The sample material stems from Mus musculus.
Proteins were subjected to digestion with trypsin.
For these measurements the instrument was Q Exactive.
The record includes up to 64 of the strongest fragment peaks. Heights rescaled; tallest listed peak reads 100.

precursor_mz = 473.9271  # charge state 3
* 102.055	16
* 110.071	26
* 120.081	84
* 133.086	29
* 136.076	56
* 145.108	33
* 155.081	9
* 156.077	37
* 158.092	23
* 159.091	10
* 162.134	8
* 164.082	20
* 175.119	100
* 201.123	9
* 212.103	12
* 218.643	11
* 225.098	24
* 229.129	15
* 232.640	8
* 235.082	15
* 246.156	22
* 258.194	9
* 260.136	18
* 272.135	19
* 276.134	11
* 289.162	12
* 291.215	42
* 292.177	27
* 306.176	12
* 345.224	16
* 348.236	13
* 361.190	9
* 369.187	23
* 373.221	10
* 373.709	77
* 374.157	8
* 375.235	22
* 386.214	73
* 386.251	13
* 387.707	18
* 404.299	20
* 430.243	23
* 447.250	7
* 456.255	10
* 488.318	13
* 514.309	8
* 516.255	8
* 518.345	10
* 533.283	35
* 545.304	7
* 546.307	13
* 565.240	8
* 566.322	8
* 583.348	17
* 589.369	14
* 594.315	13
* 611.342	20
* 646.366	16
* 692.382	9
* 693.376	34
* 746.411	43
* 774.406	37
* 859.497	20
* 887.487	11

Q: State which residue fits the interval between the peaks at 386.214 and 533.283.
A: Delta = 147.069; match: phenylalanine (F) (residue mass 147.068).

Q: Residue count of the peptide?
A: It contains 9 residues.

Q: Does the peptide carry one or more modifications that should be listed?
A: Yes, the peptide is modified: an iTRAQ 4-plex tag on the N-terminus.

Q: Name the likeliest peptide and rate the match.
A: {"[iTRAQ4plex]-RYFYLFPNR": "99%"}

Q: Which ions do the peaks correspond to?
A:
ion	m/z
y1	175.119
y2	289.162
y3	386.214
y4	533.283
y5	646.366
b2^2+	232.640
b3	611.342
b3^2+	306.176
b4	774.406
b4^2+	387.707
b5	887.487
y1-NH3	158.092
y2-NH3	272.135
y3-NH3	369.187
y4-NH3	516.255
b2-NH3	447.250
b3-NH3	594.315
a3	583.348
a4	746.411
a5	859.497
internal PN	212.103
F immonium	120.081
Y immonium	136.076
intact tag	145.108

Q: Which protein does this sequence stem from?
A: Beta-adrenergic receptor kinase 1 (Grk2, Q99MK8), residues 579 to 587 (shared; other genes: 1).

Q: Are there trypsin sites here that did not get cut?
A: Yes, 1; the enzyme did not cut after R1.

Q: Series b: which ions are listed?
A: b2, b3, b4 and b5.

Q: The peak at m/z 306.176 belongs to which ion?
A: What appears at m/z 306.176 is b3^2+, namely the first 3 residues (RYF), charge 2+.